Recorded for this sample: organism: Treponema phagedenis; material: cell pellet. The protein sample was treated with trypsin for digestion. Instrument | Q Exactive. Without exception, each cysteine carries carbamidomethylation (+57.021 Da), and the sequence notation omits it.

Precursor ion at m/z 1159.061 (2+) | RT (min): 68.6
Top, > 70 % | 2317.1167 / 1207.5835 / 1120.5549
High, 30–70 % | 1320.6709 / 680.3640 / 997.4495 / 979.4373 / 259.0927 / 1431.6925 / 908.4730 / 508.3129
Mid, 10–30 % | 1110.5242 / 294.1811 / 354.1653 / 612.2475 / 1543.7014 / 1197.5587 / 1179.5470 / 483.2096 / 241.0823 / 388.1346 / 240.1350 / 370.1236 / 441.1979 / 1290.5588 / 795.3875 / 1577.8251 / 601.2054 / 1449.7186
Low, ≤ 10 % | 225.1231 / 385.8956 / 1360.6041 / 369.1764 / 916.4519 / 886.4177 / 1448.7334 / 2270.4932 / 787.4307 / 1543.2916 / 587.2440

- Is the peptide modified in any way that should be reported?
  Yes, modified as follows: cyclisation to pyroglutamate on the N-terminus.

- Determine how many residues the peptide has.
  20 amino acid residues.

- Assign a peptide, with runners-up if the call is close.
  [Gln->pyro-Glu]-QLEEEEKQLSPDLDGDTLFK
Conf.: 0.99

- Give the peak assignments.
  {"225.1231": "b2", "241.0823": "int EE-18", "259.0927": "int EE", "294.1811": "y2", "354.1653": "b3", "370.1236": "int EEE-18", "388.1346": "int EEE", "441.1979": "int PDLD", "483.2096": "b4", "508.3129": "y4", "612.2475": "b5", "680.3640": "y6", "795.3875": "y7", "908.4730": "y8", "979.4373": "b8-18", "997.4495": "b8", "1110.5242": "b9", "1120.5549": "y10", "1179.5470": "b10-18", "1197.5587": "b10", "1207.5835": "y11", "1320.6709": "y12", "1431.6925": "y13-17", "1448.7334": "y13", "2317.1167": "prec"}